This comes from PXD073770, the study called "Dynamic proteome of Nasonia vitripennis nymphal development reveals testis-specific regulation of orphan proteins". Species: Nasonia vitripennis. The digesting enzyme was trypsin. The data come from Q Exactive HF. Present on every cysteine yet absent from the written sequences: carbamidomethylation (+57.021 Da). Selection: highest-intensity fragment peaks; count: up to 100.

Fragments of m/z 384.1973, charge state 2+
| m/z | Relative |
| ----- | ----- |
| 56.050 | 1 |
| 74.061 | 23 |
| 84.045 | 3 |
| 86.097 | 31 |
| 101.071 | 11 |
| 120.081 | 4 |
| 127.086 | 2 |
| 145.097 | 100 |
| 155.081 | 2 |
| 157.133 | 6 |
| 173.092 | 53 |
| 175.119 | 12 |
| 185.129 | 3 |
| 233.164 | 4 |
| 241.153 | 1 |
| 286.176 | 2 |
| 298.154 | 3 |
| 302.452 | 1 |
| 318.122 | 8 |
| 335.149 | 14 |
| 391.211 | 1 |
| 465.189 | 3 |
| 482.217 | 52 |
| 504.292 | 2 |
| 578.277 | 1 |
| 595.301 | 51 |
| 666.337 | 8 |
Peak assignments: {"145.097": "a2", "173.092": "b2", "482.217": "y4", "595.301": "y5", "86.097": "L/I immonium", "465.189": "y4-NH3", "298.154": "y5(2+)", "155.081": "b2-H2O", "286.176": "b3", "578.277": "y5-NH3"}
Possible identities:
1. ATIGDYK	30%
2. something unlisted	70%
Precursor neutral mass: 766.380 Da